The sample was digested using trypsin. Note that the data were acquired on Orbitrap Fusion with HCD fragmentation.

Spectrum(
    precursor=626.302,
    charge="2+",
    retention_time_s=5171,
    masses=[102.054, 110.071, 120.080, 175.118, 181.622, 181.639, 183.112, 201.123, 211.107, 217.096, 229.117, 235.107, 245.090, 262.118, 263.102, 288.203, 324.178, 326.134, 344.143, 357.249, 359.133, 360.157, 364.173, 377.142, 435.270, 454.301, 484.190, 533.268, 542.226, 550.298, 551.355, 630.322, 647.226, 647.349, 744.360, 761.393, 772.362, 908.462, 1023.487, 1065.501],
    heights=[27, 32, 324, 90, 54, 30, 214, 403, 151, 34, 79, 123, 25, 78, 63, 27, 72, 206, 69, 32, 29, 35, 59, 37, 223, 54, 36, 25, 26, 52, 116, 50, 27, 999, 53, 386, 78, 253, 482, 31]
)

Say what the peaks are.
175.118 y1 +R
288.203 y2 +I
435.270 y3 +F
550.298 y4 +D
647.349 y5 +P
324.178 y5++
761.393 y6 +N
908.462 y7 +F
1023.487 y8 +D
229.117 b2 +EV
344.143 b3 +D
533.268 y4-NH3
630.322 y5-NH3
744.360 y6-NH3
211.107 b2-H2O
326.134 b3-H2O
102.054 a1
201.123 a2
235.107 int. DF-CO
262.118 int. FN
263.102 int. DF
360.157 int. PDF
377.142 int. DFN
120.080 Imm-F

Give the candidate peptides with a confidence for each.
  EVDFNPDFIR 0.85
  EVDFNPDFLR 0.10

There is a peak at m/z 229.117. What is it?
Peak at m/z 229.117, assigned b2: the first 2 residues (EV), charge 1+.

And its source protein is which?
Multifunctional methyltransferase subunit TRM112 homolog A (TRM112A, Q8LFJ5), residues 33 to 42; the same sequence is also encoded elsewhere (other genes: 1).